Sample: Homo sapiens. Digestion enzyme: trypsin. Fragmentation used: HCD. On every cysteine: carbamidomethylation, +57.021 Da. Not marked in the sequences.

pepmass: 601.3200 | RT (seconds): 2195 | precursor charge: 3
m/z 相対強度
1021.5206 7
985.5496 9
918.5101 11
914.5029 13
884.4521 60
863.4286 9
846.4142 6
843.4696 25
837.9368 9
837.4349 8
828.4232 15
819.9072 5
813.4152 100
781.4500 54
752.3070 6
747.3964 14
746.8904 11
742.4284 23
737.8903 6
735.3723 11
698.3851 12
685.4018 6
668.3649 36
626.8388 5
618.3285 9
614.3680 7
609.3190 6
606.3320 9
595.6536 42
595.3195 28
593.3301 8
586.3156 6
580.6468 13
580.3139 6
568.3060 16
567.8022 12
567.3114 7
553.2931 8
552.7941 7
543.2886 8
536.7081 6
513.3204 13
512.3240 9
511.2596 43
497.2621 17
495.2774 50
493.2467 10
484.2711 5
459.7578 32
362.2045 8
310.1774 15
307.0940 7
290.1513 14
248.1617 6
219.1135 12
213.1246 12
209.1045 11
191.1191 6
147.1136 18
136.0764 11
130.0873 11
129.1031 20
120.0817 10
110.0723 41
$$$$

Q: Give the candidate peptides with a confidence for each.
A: RLLEGEDAHLTQ(+0.98)YKK
Reliability: strong, 90%

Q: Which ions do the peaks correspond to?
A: 110.0723 imm(H); 129.1031 y1-H2O; 130.0873 y1-NH3; 136.0764 imm(Y); 147.1136 y1; 209.1045 AH internal; 459.7578 y7^2; 495.2774 y8^2; 511.2596 b9^2; 512.3240 b4; 552.7941 y9^2; 553.2931 y9^2 M+1; 567.3114 y4; 567.8022 b10^2; 568.3060 b10^2 M+1; 595.3195 precursor-H2O^3; 595.6536 precursor-NH3^3; 609.3190 b11-H2O^2; 618.3285 b11^2; 668.3649 y5; 698.3851 b6; 781.4500 y6; 813.4152 b7; 819.9072 b14-NH3^2; 828.4232 b14^2; 884.4521 b8; 918.5101 y7; 1021.5206 b9

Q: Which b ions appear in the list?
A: b4, b6, b7, b8, b9, b10, b11 and b14.